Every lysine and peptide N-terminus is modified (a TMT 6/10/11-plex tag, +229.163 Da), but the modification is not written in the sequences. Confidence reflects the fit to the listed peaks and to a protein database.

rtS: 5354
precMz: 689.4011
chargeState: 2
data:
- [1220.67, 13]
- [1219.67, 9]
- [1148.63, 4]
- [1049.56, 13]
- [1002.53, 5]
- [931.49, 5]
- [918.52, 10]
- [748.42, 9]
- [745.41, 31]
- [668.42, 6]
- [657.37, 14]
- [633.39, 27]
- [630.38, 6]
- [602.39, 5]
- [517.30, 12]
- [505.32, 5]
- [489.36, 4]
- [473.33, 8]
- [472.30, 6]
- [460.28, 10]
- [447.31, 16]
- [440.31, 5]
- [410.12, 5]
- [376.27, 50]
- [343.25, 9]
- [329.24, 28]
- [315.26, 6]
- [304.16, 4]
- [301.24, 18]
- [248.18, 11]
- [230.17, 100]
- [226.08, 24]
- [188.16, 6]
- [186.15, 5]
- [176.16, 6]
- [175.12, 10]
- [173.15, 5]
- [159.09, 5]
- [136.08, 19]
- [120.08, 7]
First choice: VMGIDWAK
Conf.: 0.99
Mods: only the fixed ones
Mass error: -1.1 ppm
Bonds covered: 7 of 7
Source protein: Actin-related protein 2/3 complex subunit (Arpc1, O97182)
Residues the ladder does not order: none
Labelled peaks: 376.27 is y1 +K, 447.31 is y2 +A, 633.39 is y3 +W, 748.42 is y4 +D, 918.52 is y6 +GI, 1049.56 is y7 +M, 329.24 is b1 +V, 460.28 is b2 +M, 517.30 is b3 +G, 630.38 is b4 +I, 745.41 is b5 +D, 931.49 is b6 +W, 1002.53 is b7 +A, 301.24 is a1, 602.39 is a4, 159.09 is immonium W, 230.17 is cleaved tag

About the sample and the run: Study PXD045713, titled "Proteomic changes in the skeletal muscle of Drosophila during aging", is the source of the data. Species sampled: Drosophila melanogaster. Sample conditions: run type: fraction series; strain: w1118; material: thorax (skeletal muscle), male; mixed conditions: age 1 week and 8 weeks; fraction: 8. Digestion enzyme: trypsin. Mass spectrometer: Orbitrap Fusion. Fragmentation method: HCD.